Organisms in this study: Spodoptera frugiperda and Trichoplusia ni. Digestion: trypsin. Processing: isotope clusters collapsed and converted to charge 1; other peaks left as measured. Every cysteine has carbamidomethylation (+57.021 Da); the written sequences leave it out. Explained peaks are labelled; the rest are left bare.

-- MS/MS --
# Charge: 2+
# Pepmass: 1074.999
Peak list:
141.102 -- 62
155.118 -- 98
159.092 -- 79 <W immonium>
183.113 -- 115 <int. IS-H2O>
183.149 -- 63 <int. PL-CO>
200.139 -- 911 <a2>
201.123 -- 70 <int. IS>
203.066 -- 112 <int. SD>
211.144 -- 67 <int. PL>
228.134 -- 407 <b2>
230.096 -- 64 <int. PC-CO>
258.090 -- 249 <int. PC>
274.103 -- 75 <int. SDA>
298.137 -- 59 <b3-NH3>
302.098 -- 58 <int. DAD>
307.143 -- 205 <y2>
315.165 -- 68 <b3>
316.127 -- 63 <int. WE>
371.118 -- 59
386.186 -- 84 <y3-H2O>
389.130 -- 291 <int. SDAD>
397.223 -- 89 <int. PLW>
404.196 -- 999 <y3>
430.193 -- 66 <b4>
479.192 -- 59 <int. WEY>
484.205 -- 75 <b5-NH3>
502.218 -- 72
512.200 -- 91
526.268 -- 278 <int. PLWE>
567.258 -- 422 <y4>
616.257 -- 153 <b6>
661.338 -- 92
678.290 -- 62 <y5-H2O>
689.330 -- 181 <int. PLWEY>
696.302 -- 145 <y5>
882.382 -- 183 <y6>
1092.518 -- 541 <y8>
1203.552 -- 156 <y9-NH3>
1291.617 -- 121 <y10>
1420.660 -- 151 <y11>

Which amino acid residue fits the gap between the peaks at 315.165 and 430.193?
The step is 115.028; aspartate (D) has residue mass 115.027 and matches it.

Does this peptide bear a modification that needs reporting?
No, none.

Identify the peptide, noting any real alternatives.
  NISDADIEAQPLWEYPCK (prob. 99%)